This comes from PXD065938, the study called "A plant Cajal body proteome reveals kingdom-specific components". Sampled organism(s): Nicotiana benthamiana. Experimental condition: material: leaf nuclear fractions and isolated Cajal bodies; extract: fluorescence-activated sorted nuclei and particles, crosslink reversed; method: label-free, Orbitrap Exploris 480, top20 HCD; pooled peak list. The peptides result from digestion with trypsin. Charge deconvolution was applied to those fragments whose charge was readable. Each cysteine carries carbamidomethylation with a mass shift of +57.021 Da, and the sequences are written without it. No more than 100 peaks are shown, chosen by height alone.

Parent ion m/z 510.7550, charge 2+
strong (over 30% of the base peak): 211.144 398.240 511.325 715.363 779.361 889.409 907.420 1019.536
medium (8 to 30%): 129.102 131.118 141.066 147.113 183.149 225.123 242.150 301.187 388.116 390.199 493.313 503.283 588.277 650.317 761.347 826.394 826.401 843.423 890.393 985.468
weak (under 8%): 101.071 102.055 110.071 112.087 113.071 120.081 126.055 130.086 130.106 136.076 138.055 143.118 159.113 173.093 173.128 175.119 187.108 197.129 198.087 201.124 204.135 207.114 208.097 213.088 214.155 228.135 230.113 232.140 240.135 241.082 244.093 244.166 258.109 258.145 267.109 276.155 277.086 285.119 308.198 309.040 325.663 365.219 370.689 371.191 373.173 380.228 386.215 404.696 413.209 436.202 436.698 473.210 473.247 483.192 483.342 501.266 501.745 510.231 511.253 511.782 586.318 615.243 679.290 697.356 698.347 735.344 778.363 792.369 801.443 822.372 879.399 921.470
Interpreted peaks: {"147.113": "y(1) +K", "276.155": "y(2) +E", "390.199": "y(3) +N", "503.283": "y(4) +I", "650.317": "y(5) +M[Oxidation]", "325.663": "y(5)(2+)", "779.361": "y(6) +E", "907.420": "y(7) +Q", "242.150": "b(2) +IQ", "371.191": "b(3) +E", "129.102": "y(1)-18", "130.086": "y(1)-17", "258.145": "y(2)-18", "373.173": "y(3)-17", "586.318": "y(5)-64", "715.363": "y(6)-64", "761.347": "y(6)-18", "843.423": "y(7)-64", "889.409": "y(7)-18", "890.393": "y(7)-17", "225.123": "b(2)-17", "214.155": "a(2)", "501.745": "precursor-18(2+)", "101.071": "Imm-Q", "102.055": "Imm-E", "130.106": "y(1)-18 iso1"}
Putative IDs:
#1 IQEM[Oxidation]INEK 99%
Formula: C42H73N11O16S
Precursor mass error: -0.3 ppm
Bond coverage: 7 of 7
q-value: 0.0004
Observed mass: 1019.495 Da